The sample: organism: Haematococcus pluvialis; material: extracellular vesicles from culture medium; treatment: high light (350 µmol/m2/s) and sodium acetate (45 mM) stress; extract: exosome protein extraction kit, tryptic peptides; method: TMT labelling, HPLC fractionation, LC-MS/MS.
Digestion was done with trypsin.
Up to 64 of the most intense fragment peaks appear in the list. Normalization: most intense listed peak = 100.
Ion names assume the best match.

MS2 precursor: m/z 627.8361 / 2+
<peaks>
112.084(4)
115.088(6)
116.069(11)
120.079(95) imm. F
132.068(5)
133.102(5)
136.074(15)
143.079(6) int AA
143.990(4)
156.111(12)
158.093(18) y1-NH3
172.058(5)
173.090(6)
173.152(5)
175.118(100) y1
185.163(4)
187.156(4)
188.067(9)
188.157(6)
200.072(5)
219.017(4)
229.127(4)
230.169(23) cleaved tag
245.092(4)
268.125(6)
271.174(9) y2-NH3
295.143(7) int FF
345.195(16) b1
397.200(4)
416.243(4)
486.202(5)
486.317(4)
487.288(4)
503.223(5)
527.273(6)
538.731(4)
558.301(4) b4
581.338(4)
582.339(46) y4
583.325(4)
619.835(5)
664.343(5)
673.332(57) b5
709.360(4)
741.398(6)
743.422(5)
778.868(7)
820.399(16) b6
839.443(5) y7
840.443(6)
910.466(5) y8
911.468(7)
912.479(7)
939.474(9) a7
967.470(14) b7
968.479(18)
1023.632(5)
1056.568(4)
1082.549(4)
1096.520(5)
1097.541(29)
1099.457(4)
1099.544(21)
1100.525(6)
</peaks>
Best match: [+229.1629]-DAAADFFLR, 99%
Error: -2.5 ppm; From protein: Uncharacterized protein (HaLaN_07203, A0A699YMZ9); Residues: 37-45; Measured neutral mass: 1253.658 Da